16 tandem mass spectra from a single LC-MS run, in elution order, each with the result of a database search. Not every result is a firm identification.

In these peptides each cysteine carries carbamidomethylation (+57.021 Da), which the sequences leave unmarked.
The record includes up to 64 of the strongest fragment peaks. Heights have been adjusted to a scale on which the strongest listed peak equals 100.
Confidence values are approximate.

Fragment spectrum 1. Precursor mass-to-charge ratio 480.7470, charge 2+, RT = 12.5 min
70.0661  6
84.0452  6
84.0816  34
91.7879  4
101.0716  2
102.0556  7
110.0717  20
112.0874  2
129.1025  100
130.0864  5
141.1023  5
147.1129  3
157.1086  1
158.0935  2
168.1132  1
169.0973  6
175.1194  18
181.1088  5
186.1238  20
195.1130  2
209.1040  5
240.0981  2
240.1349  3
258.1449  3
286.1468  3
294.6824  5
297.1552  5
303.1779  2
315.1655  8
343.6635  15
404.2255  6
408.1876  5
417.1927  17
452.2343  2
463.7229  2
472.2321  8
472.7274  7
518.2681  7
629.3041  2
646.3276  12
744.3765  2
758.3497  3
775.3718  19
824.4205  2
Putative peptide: GKEQNTQR (prob. 0.99)
Mods: none | Chemical formula: C37H65N15O15 | Calculated monoisotopic mass: 959.4785 Da | Share of listed intensity explained: 44% | Order taken from the database: none
What each peak is:
84.0816  K-NH3 immonium
186.1238  b2+
775.3718  y6+
175.1194  y1+
646.3276  y5+
472.2321  parent-NH3++
315.1655  b3+
102.0556  E immonium
518.2681  y4+
404.2255  y3+
84.0452  E-H2O immonium
169.0973  b2-NH3+
297.1552  b3-H2O+
758.3497  y6-NH3+
112.0874  R-NH3 immonium
629.3041  y5-NH3+
303.1779  y2+
158.0935  y1-NH3+
101.0716  Q immonium
452.2343  y7++
157.1086  y1-H2O+
168.1132  b2-H2O+

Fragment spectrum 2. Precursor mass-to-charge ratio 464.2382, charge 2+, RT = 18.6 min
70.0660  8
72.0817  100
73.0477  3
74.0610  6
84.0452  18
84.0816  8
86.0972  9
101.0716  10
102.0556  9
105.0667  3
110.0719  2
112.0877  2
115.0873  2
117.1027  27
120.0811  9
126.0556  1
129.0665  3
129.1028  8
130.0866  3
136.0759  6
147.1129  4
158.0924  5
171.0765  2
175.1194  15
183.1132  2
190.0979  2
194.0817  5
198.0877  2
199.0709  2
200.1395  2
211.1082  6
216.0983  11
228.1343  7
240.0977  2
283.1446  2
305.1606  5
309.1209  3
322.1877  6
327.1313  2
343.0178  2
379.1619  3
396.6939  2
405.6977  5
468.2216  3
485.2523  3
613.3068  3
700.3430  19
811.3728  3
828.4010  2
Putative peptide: VQSQYFR (prob. 0.99)
Mods: none | Chemical formula: C42H62N12O12 | Calculated monoisotopic mass: 926.4610 Da | Share of listed intensity explained: 67% | Order taken from the database: none
What each peak is:
72.0817  V immonium
700.3430  y5+
84.0452  Q-NH3 immonium
175.1194  y1+
216.0983  int(QS)
101.0716  Q immonium
120.0811  F immonium
228.1343  b2+
136.0759  Y immonium
211.1082  b2-NH3+
322.1877  y2+
305.1606  y2-NH3+
405.6977  y6-H2O++
158.0924  y1-NH3+
613.3068  y4+
811.3728  y6-NH3+
468.2216  y3-NH3+
485.2523  y3+
379.1619  int(SQY)
200.1395  a2+
112.0877  R-NH3 immonium
828.4010  y6+
198.0877  int(QS-H2O)

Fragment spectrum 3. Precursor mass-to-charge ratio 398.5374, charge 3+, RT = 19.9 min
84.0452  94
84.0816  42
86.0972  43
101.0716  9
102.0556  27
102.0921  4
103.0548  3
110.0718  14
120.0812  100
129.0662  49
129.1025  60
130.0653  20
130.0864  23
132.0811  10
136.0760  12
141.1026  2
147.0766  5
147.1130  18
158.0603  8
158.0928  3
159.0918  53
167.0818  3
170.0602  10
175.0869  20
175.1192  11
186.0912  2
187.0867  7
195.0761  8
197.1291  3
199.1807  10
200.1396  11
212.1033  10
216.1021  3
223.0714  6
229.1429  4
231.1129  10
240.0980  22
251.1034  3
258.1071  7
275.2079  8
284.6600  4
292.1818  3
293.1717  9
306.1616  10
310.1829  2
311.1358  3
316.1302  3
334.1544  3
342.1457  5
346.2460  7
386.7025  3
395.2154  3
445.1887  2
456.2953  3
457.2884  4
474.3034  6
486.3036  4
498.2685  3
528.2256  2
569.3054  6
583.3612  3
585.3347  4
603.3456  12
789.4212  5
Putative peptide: EQFWEQAKK (prob. 0.99)
Mods: none | Chemical formula: C55H80N14O16 | Calculated monoisotopic mass: 1192.5877 Da | Share of listed intensity explained: 60% | Order taken from the database: E1-Q2
What each peak is:
120.0812  F immonium
84.0452  E-H2O immonium
129.1025  y1-H2O+
159.0918  W immonium
84.0816  K-NH3 immonium
102.0556  a1+
130.0864  y1-NH3+
240.0980  b2-H2O+
147.1130  y1+
603.3456  y5+
293.1717  y5-H2O++
101.0716  Q immonium
275.2079  y2+
346.2460  y3+
258.1071  b2+
474.3034  y4+
789.4212  y6+
585.3347  y5-H2O+
229.1429  y4-NH3++
395.2154  y6++
456.2953  y4-H2O+
386.7025  y6-NH3++

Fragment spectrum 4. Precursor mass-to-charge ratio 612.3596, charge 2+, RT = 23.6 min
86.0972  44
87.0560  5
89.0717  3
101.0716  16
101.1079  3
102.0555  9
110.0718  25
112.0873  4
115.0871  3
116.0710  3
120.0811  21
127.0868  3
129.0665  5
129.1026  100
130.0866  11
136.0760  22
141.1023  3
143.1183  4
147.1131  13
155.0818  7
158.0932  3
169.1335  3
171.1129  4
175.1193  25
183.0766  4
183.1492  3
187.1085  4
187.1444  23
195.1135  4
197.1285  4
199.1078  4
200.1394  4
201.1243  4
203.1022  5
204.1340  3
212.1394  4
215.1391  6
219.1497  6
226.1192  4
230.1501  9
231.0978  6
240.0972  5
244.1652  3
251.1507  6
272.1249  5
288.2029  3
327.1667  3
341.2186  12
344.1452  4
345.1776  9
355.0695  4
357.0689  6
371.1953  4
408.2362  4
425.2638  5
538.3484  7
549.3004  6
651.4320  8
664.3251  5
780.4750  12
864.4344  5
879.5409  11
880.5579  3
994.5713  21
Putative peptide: TKDVEILHLR (prob. 0.99)
Mods: none | Chemical formula: C54H94N16O16 | Calculated monoisotopic mass: 1222.7034 Da | Share of listed intensity explained: 36% | Order taken from the database: T1-K2
What each peak is:
86.0972  L/I immonium
110.0718  H immonium
175.1193  y1+
994.5713  y8+
780.4750  y6+
879.5409  y7+
345.1776  b3+
102.0555  E immonium
230.1501  b2+
651.4320  y5+
538.3484  y4+
425.2638  y3+
408.2362  y3-NH3+
112.0873  R-NH3 immonium
344.1452  int(DVE)
212.1394  b2-H2O+
288.2029  y2+
101.1079  K immonium
327.1667  b3-H2O+
158.0932  y1-NH3+

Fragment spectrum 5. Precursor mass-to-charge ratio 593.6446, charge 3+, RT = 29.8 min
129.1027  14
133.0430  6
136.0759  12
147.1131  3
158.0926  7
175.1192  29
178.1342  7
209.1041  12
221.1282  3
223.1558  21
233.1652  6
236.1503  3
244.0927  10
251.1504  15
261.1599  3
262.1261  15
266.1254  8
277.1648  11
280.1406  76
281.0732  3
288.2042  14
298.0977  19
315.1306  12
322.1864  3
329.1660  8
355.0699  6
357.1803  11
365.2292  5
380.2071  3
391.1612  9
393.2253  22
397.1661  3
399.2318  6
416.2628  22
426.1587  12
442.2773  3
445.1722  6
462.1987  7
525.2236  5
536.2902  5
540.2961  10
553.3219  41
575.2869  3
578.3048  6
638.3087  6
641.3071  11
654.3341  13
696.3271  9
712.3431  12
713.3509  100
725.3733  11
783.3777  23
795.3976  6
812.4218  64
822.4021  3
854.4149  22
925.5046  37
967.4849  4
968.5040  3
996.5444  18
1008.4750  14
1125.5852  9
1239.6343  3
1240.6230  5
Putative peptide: AAHIFNEALVCHQIR (prob. 0.99)
Mods: only the fixed ones | Chemical formula: C78H123N25O21S | Calculated monoisotopic mass: 1777.9046 Da | Share of listed intensity explained: 82% | Order taken from the database: A1-H3
What each peak is:
713.3509  y5+
280.1406  b3+
812.4218  y6+
553.3219  y4+
925.5046  y7+
175.1192  y1+
783.3777  b7+
393.2253  b4+
416.2628  y3+
854.4149  b8+
223.1558  int(HI-CO)
298.0977  int(CH)
996.5444  y8+
251.1504  int(HI)
288.2042  y2+
654.3341  b6+
209.1041  int(AH)
315.1306  int(NEA)
426.1587  int(CHQ)
277.1648  y4++
357.1803  y5++
244.0927  int(NE)
540.2961  b5+
1125.5852  y9+
696.3271  y5-NH3+
391.1612  int(FNE)
266.1254  int(HQ)
462.1987  int(FNEA)
158.0926  y1-NH3+
795.3976  y6-NH3+
233.1652  int(IF-CO)
133.0430  C(cam) immonium
399.2318  y3-NH3+
365.2292  a4+
525.2236  int(VCHQ)
536.2902  y4-NH3+
322.1864  int(AHI)
397.1661  int(VCH)
1239.6343  y10+
261.1599  int(IF)

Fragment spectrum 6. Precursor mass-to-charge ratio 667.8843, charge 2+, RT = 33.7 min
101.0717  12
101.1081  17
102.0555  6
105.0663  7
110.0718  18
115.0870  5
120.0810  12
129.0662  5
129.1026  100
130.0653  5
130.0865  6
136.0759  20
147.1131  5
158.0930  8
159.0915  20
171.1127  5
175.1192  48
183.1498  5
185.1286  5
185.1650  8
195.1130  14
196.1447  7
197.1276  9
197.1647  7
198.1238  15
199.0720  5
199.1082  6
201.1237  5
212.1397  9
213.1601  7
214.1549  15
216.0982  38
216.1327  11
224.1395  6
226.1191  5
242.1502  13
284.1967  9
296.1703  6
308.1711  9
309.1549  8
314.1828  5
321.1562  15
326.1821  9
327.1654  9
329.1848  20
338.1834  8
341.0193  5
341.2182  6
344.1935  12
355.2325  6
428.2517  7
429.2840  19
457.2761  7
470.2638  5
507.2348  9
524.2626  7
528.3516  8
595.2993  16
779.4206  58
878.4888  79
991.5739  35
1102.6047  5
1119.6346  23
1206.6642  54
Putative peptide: KSQIVIAAWYR (prob. 0.99)
Mods: none | Chemical formula: C63H99N17O15 | Calculated monoisotopic mass: 1333.7507 Da | Share of listed intensity explained: 69% | Order taken from the database: I6-A7
What each peak is:
878.4888  y7+
779.4206  y6+
1206.6642  y10+
175.1192  y1+
216.0982  int(SQ)
991.5739  y8+
1119.6346  y9+
329.1848  int(SQI)
136.0759  Y immonium
159.0915  W immonium
429.2840  a4+
101.1081  a1+
595.2993  y4+
321.1562  y2-NH3+
214.1549  int(QI-CO)
198.1238  b2-H2O+
242.1502  int(QI)
101.0717  Q immonium
344.1935  b3+
216.1327  b2+
327.1654  b3-NH3+
284.1967  int(VIA)
507.2348  y3-NH3+
326.1821  b3-H2O+
185.1650  int(IV-CO)
158.0930  y1-NH3+
338.1834  y2+
457.2761  b4+
428.2517  int(SQIV)
213.1601  int(IV)
524.2626  y3+
355.2325  int(VIAA)
341.2182  int(QIV)
199.1082  b2-NH3+
1102.6047  y9-NH3+
185.1286  int(IA)

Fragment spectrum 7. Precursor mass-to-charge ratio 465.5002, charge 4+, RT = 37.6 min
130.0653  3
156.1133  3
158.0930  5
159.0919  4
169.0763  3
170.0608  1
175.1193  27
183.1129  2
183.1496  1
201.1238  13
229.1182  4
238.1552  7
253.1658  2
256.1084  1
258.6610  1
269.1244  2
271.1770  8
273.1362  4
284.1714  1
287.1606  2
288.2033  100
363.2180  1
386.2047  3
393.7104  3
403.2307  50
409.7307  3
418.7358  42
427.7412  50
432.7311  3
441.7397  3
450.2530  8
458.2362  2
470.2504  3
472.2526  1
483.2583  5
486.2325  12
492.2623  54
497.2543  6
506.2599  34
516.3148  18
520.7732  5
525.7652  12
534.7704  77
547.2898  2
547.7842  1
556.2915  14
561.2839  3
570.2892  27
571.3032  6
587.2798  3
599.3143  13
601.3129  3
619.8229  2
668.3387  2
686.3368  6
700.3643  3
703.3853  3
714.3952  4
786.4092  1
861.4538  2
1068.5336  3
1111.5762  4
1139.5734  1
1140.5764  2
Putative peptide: YNPAVIQPPMIAEFIR (prob. 0.55); alternatively anything else (prob. 0.45)
What each peak is:
288.2033  y2+
175.1193  y1+
271.1770  y2-NH3+
158.0930  y1-NH3+
1111.5762  b10+
601.3129  y10++
547.2898  y4-NH3+
861.4538  y7-H2O+
786.4092  b7+

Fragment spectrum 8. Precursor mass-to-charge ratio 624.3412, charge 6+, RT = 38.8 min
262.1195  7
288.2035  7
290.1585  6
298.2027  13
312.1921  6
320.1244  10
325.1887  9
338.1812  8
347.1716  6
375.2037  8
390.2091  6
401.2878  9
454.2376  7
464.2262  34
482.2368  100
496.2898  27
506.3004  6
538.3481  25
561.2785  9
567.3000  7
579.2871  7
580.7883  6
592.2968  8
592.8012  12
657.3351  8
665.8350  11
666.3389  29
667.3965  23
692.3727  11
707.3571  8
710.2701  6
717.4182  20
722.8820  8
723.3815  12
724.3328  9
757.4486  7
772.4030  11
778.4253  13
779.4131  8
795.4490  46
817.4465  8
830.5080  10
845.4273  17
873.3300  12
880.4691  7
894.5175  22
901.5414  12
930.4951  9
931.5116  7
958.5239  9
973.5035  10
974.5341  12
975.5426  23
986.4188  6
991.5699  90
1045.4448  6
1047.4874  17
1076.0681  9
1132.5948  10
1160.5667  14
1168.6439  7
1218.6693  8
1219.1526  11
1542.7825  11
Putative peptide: HSISGPISTSKPLTALSDKRPNYGEIPVQEHLLR (prob. 0.90)
Mods: none | Chemical formula: C165H270N48O51 | Calculated monoisotopic mass: 3740.0010 Da | Share of listed intensity explained: 53% | Order taken from the database: H1-I3, S4-G5, T9-L13, T14-L16, S17-I26, L33-R34
What each peak is:
482.2368  b5+
991.5699  y8+
795.4490  y6+
464.2262  b5-H2O+
496.2898  y8++
538.3481  y4+
667.3965  y5+
894.5175  y7+
778.4253  y6-NH3+
974.5341  y8-NH3+
692.3727  b7+
401.2878  y3+
1076.0681  y18++
325.1887  y5-H2O++
561.2785  b6-H2O+
338.1812  b3+
1218.6693  y21++
779.4131  b8+
288.2035  y2+
579.2871  b6+
390.2091  b8++
312.1921  int(PLT)

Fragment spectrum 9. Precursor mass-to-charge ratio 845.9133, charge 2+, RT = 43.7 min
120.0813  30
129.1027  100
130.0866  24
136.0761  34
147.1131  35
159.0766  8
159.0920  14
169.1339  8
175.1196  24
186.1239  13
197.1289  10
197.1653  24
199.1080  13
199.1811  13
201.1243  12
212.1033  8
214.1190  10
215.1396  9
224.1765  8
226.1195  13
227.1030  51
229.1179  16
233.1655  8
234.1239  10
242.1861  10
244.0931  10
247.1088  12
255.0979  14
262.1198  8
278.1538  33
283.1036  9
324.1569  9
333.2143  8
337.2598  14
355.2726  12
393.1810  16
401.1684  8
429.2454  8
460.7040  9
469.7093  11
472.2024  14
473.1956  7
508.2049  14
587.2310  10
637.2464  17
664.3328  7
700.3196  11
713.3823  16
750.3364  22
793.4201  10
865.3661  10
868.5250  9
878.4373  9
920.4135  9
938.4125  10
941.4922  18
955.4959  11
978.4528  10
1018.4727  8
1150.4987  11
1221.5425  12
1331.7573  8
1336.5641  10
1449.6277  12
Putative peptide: KLLDAGDLDIEDDMK (prob. 0.99)
Mods: none | Chemical formula: C71H119N17O28S | Calculated monoisotopic mass: 1689.8131 Da | Share of listed intensity explained: 44% | Order taken from the database: K1-L2, G6-D7
What each peak is:
129.1027  y1-H2O+
147.1131  y1+
278.1538  y2+
130.0866  y1-NH3+
750.3364  y6+
941.4922  b9+
637.2464  y5+
713.3823  b7+
393.1810  y3+
508.2049  y4+
337.2598  b3-H2O+
1449.6277  y13+
355.2726  b3+
1221.5425  y11+
1150.4987  y10+
244.0931  int(DAG)
1336.5641  y12+
978.4528  y8+
865.3661  y7+
242.1861  b2+
401.1684  int(GDLD)
224.1765  b2-H2O+

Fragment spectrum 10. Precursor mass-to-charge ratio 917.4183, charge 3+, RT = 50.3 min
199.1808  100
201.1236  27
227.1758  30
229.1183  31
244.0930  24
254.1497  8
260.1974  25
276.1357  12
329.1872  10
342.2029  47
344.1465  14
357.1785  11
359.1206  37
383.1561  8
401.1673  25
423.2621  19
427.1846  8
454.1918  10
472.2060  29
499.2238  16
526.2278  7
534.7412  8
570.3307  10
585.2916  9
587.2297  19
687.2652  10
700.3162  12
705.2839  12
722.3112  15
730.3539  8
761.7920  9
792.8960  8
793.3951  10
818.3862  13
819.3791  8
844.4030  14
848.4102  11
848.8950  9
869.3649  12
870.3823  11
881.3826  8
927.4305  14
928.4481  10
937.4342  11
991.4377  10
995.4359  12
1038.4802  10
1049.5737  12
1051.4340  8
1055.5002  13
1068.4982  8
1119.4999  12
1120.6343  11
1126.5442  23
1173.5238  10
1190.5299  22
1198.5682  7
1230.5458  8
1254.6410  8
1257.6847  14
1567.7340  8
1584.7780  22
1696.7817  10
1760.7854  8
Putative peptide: LLDAGDLDIEDDM[+15.9949]KAQM[+15.9949]NCFYLK (prob. 0.99)
Mods: oxidation on M13 and oxidation on M17 | Chemical formula: C117H184N28O42S3 | Calculated monoisotopic mass: 2749.2285 Da | Share of listed intensity explained: 46% | Order taken from the database: A4-D6, L7-K14, L22-K23
What each peak is:
199.1808  a2+
342.2029  b3+
359.1206  int(DAGD)
227.1758  b2+
401.1673  int(GDLD)
260.1974  y2+
244.0930  int(DAG)
1126.5442  y9-CH4SO+
1190.5299  y9+
423.2621  y3+
844.4030  y6+
344.1465  int(DLD)
1055.5002  y8-CH4SO+
1119.4999  y8+
357.1785  int(LDAG)
991.4377  y7+
570.3307  y4+
585.2916  b6+
730.3539  y5+

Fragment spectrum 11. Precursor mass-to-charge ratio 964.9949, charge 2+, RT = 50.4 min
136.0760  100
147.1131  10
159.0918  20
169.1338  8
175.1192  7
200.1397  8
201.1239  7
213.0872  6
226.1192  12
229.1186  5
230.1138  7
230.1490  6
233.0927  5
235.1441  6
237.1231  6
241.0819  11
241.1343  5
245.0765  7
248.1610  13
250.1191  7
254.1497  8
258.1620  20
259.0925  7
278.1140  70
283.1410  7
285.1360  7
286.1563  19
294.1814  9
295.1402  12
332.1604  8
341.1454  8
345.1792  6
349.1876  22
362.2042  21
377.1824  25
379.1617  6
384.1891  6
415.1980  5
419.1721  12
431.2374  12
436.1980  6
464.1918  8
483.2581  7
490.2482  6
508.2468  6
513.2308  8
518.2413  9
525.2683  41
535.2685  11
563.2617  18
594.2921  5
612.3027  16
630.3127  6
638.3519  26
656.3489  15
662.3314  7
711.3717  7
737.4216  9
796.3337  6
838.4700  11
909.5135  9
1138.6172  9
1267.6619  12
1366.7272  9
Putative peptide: GGYVWVETQATVIYNTK (prob. 0.99)
Mods: none | Chemical formula: C89H133N21O27 | Calculated monoisotopic mass: 1927.9680 Da | Share of listed intensity explained: 66% | Order taken from the database: G1-Y3, T8-Q9
What each peak is:
136.0760  Y immonium
278.1140  b3+
525.2683  y4+
638.3519  y5+
377.1824  b4+
349.1876  a4+
362.2042  y3+
159.0918  W immonium
258.1620  int(VW-CO)
286.1563  int(VW)
563.2617  b5+
248.1610  y2+
1267.6619  y11+
838.4700  y7+
535.2685  a5+
147.1131  y1+
909.5135  y8+
737.4216  y6+
1366.7272  y12+
1138.6172  y10+
250.1191  a3+
201.1239  int(TV)
662.3314  b6+
230.1138  int(TQ)
508.2468  y4-NH3+
345.1792  y3-NH3+
230.1490  y2-H2O+
379.1617  int(YNT)
229.1186  int(VE)
415.1980  int(WVE)

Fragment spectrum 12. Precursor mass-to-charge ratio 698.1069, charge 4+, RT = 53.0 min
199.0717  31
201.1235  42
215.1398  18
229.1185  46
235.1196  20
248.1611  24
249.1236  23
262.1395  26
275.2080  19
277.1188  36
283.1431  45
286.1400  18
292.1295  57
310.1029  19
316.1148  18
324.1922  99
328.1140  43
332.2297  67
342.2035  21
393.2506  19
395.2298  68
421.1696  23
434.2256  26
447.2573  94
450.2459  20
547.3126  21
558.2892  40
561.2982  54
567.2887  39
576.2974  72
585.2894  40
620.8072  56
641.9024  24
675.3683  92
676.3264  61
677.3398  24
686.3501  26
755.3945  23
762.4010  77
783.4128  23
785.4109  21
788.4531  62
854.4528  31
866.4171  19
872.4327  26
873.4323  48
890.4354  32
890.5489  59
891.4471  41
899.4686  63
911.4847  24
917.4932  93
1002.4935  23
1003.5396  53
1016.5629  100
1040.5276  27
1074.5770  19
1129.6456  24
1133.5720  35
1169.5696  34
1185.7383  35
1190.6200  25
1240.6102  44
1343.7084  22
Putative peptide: ESEVFYELAHQLPLPHNVSSHLDK (prob. 0.90)
Mods: none | Chemical formula: C126H189N33O39 | Calculated monoisotopic mass: 2788.3820 Da | Share of listed intensity explained: 14% | Order taken from the database: E1-L12, P13-L14, P15-H16, S19-L22, D23-K24
What each peak is:
899.4686  y8+
328.1140  b3-H2O+
558.2892  y10-H2O++
567.2887  y10++
1133.5720  y10+
199.0717  b2-H2O+
262.1395  y2+
686.3501  y6+
1343.7084  y12+
785.4109  y7+

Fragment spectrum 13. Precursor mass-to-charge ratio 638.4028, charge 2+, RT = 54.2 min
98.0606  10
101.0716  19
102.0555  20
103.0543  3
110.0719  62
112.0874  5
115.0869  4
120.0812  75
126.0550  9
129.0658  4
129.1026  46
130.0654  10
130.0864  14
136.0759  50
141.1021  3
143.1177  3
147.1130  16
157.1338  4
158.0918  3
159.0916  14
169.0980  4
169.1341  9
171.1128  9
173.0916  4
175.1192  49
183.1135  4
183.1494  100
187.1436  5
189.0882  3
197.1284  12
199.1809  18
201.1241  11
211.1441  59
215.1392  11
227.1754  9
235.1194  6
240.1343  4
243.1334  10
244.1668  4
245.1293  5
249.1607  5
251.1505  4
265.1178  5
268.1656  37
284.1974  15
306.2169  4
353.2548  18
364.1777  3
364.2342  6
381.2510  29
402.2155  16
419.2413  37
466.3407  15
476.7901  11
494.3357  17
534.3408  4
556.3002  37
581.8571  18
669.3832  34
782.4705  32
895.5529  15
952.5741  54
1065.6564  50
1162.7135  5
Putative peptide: LPLGLLLHPFR (prob. 0.99)
Mods: none | Chemical formula: C63H102N16O12 | Calculated monoisotopic mass: 1274.7863 Da | Share of listed intensity explained: 72% | Order taken from the database: P9-F10
What each peak is:
183.1494  a2+
120.0812  F immonium
110.0719  H immonium
211.1441  b2+
952.5741  y8+
1065.6564  y9+
175.1192  y1+
268.1656  int(PLG)
556.3002  y4+
419.2413  y3+
669.3832  y5+
782.4705  y6+
381.2510  b4+
199.1809  int(LL-CO)
353.2548  a4+
581.8571  y10++
494.3357  b5+
402.2155  y3-NH3+
466.3407  a5+
284.1974  int(LGL)
895.5529  y7+
476.7901  y8++
227.1754  int(LL)
171.1128  int(LG)
235.1194  int(HP)
364.2342  int(LLH)
245.1293  int(PF)
1162.7135  y10+
112.0874  R-NH3 immonium
251.1505  int(LH)
306.2169  b3-H2O+
143.1177  int(LG-CO)
158.0918  y1-NH3+

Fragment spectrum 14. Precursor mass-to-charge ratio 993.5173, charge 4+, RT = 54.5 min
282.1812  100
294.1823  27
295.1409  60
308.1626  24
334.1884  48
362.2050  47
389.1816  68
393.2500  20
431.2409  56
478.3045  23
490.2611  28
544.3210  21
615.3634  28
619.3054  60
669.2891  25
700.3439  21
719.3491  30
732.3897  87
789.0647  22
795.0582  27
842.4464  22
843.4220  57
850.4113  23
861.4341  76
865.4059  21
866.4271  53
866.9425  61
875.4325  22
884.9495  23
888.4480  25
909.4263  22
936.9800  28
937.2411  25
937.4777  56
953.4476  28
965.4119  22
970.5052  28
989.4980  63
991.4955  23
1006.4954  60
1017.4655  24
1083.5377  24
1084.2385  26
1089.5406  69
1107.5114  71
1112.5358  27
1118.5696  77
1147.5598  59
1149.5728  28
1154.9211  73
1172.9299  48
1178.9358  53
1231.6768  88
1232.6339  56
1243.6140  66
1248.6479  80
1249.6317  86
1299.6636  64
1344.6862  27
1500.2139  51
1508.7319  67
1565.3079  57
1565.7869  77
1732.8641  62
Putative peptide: QVPIAPVHLSSEDGGDRLSTHELTSLLEKELEQSQK (prob. 0.90)
Mods: none | Chemical formula: C170H280N48O61 | Calculated monoisotopic mass: 3970.0284 Da | Share of listed intensity explained: 43% | Order taken from the database: Q1-V2, P3-A5, P6-V7, S10-D13, G14-L26, E28-K29, S34-K36
What each peak is:
282.1812  int(PIA)
1231.6768  y10+
732.3897  y6+
1248.6479  y34+++
1118.5696  y9+
861.4341  y7+
1154.9211  y31+++
1089.5406  y29+++
1508.7319  y27++
1299.6636  y23++
1732.8641  b32-NH3++
619.3054  y5+
1565.3079  y28++
843.4220  y7-H2O+
1500.2139  y27-NH3++
334.1884  int(PVH)
362.2050  y3+
490.2611  y4+
615.3634  int(PIAPVH)
308.1626  b3-NH3+
478.3045  int(PIAPV)

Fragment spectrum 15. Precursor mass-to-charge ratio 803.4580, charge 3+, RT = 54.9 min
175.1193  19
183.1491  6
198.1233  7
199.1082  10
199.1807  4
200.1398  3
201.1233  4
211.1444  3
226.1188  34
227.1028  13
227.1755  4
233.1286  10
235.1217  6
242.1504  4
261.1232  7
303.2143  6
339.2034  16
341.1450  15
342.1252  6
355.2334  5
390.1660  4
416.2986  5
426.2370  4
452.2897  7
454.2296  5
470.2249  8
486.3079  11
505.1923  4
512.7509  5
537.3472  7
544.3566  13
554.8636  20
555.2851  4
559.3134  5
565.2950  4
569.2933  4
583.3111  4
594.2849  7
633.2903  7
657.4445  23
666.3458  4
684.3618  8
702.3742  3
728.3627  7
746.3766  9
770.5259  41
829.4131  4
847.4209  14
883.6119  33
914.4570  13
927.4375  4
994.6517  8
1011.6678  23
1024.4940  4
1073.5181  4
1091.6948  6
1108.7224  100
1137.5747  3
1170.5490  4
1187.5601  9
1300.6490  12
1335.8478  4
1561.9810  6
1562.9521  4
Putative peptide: YPEDKITPENLPQILLQLKR (prob. 0.99)
Mods: none | Chemical formula: C110H182N28O32 | Calculated monoisotopic mass: 2407.3475 Da | Share of listed intensity explained: 84% | Order taken from the database: Y1-P2, P8-E9
What each peak is:
1108.7224  y9+
770.5259  y6+
226.1188  int(PQ)
883.6119  y7+
657.4445  y5+
1011.6678  y8+
554.8636  y9++
175.1193  y1+
339.2034  int(LPQ)
341.1450  int(PEN)
847.4209  b7+
227.1028  int(PE)
544.3566  y4+
1300.6490  b11+
199.1082  int(TP)
233.1286  a2+
1187.5601  b10+
746.3766  b6+
470.2249  int(PEDK)
684.3618  int(PEDKIT)
994.6517  y8-NH3+
261.1232  b2+
452.2897  int(LPQI)
728.3627  b6-H2O+
633.2903  b5+
594.2849  b10++
198.1233  int(PQ-CO)
1091.6948  y9-NH3+
303.2143  y2+
183.1491  int(LP-CO)
416.2986  y3+
454.2296  int(PENL)
355.2334  int(QIL)
242.1504  int(QI)
199.1807  int(IL-CO)
505.1923  b4+
583.3111  int(PEDKI)
1073.5181  b9+
829.4131  b7-H2O+
390.1660  b3+
227.1755  int(IL)
1335.8478  y11+
211.1444  int(LP)
200.1398  y3-NH3++

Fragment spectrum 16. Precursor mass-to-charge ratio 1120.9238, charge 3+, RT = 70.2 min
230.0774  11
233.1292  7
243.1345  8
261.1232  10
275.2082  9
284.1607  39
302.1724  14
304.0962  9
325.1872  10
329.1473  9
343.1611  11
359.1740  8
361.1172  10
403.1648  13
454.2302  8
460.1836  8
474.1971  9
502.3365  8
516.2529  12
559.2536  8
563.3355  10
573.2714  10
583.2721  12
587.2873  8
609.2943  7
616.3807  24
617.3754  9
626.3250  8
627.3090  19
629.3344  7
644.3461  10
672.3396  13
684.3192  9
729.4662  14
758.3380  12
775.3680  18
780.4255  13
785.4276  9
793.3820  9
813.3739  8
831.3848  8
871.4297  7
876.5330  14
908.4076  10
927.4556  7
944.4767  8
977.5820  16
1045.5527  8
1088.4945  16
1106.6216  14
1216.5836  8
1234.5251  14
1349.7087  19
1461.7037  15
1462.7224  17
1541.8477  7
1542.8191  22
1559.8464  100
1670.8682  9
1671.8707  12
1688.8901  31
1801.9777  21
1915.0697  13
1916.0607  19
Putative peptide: TSLLDNMIGVGDMVLLEPLNEETFINNLKK (prob. 0.99)
Mods: none | Chemical formula: C148H246N36O48S2 | Calculated monoisotopic mass: 3359.7357 Da | Share of listed intensity explained: 68% | Order taken from the database: T1-L3, L4-M7, I8-D12, M13-V14, P18-L19, N20-E21, N27-L28
What each peak is:
1559.8464  y13+
284.1607  b3-H2O+
1688.8901  y14+
616.3807  y5+
1542.8191  y13-NH3+
1801.9777  y15+
1349.7087  y11+
1916.0607  y16+ 13C
775.3680  b7+
977.5820  y8+
876.5330  y7+
729.4662  y6+
302.1724  b3+
1106.6216  y9+
1915.0697  y16+
780.4255  y13++
403.1648  int(VGDM)
1671.8707  y14-NH3+
583.2721  int(PLNEE)
758.3380  b7-NH3+
343.1611  int(LDN)
230.0774  int(DN)
325.1872  int(PLN)
361.1172  int(DNM)
329.1473  int(GVGD)
1670.8682  y14-H2O+
304.0962  int(GDM)
275.2082  y2+
684.3192  int(PLNEET)
454.2302  int(EPLN)
502.3365  y4+
1216.5836  b12+
243.1345  int(LE)
359.1740  int(NMI)
927.4556  b9-H2O+
1541.8477  y13-H2O+
871.4297  b8-NH3+

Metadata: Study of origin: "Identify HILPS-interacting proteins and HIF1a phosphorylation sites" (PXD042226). The origin of the sample is Homo sapiens. The study investigates how the hypoxia-induced long non-coding RNA HILPS promotes cell survival under hypoxia. Proteins bound to biotinylated sense HILPS RNA were compared with an antisense RNA control by pull-down and mass spectrometry. In a separate experiment, in vitro kinase reactions of recombinant GST-HIF1a with active PLK1 (T210D) or kinase-dead PLK1 (K82R) were analysed to map HIF1a phosphorylation sites. Sample details: material: in vitro kinase reaction (recombinant GST-HIF1a); treatment: kinase: PLK1 T210D (active). Digestion protease: trypsin. Run on Q Exactive, fragmented with HCD.